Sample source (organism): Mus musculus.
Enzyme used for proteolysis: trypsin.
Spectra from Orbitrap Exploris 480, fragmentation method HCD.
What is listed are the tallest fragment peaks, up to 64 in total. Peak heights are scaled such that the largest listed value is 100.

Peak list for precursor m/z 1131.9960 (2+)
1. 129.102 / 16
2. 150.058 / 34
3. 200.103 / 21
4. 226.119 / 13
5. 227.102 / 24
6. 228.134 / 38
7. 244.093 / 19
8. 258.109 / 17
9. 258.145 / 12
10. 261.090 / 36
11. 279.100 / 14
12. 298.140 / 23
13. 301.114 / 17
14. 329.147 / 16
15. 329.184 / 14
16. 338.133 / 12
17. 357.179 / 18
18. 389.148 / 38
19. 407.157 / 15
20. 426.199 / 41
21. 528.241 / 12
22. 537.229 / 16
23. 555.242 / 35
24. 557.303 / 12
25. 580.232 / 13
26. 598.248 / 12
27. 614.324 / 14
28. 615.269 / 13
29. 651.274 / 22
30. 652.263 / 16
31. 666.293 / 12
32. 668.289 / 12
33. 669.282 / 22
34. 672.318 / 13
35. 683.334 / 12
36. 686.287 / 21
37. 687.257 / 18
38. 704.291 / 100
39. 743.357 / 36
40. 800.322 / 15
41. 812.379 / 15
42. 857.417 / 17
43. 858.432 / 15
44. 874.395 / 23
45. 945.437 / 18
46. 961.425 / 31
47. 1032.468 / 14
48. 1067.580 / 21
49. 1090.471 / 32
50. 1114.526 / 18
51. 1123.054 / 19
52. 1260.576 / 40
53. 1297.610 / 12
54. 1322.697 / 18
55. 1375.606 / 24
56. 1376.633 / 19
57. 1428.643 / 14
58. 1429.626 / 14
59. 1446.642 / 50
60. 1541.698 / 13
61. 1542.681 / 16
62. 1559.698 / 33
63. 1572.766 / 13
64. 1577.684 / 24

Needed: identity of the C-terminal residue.
Methionine (M)

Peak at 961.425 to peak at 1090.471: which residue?
The gap equals 129.046 and corresponds to glutamate (E), which has a residue mass of 129.043.

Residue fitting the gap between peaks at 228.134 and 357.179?
The gap amounts to 129.045; the matching residue is glutamate (E) at residue mass 129.043.

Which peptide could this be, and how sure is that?
LNEGNSAMAN[Deamidated]GIEKEPEAQEM (almost certain)

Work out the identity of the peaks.
150.058: y1+
279.100: y2+
407.157: y3+
704.291: y6+
961.425: y8+
1090.471: y9+
1260.576: y11+
1375.606: y12+
1446.642: y13+
1577.684: y14+
228.134: b2+
357.179: b3+
528.241: b5+
615.269: b6+
1559.698: b15+
261.090: y2-H2O+
389.148: y3-H2O+
686.287: y6-H2O+
687.257: y6-NH3+
1428.643: y13-H2O+
1429.626: y13-NH3+
598.248: b6-NH3+
669.282: b7-NH3+
800.322: b8-NH3+
1541.698: b15-H2O+
1542.681: b15-NH3+
329.184: a3+
200.103: internal AQ
227.102: internal EP
244.093: internal NE
258.109: internal QE
258.145: internal EK
298.140: internal PEA
301.114: internal NEG
329.147: internal EAQ
426.199: internal PEAQ
555.242: internal PEAQE

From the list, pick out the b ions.
b2, b3, b5, b6 and b15.

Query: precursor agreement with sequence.
theoretical_mz=1131.9963; error=-0.3 ppm.